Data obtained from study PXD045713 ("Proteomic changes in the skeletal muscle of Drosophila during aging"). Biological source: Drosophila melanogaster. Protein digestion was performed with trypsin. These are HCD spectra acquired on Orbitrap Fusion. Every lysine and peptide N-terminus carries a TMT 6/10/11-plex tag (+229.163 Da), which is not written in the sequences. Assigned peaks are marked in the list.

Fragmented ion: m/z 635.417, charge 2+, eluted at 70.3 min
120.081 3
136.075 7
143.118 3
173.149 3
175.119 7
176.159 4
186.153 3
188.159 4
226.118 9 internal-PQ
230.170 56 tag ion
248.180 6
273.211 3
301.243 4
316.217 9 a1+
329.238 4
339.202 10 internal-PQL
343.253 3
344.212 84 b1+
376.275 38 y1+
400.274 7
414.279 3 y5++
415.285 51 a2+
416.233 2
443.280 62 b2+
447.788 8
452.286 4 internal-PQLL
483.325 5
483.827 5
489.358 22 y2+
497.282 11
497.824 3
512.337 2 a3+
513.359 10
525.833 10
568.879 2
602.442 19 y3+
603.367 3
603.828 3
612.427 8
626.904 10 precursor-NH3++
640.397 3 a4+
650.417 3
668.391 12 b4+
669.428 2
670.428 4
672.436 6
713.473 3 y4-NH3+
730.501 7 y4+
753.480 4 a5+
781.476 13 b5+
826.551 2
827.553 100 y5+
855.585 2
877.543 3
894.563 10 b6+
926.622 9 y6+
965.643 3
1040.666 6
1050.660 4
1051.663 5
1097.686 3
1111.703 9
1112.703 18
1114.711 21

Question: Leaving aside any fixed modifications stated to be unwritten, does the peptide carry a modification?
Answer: No.

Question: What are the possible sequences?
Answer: NVPQLLK (prob. 99%)

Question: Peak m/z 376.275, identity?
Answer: At m/z 376.275 the ion is y1+, which denotes the last residue (K), charge 1+.

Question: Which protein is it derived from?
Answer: IP06484p (CG42329-RA, C8VV15), residues 252 to 258; it is shared, with other genes numbering 1.

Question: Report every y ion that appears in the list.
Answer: y1, y2, y3, y4, y5 and y6.

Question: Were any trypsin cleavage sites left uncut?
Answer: Zero.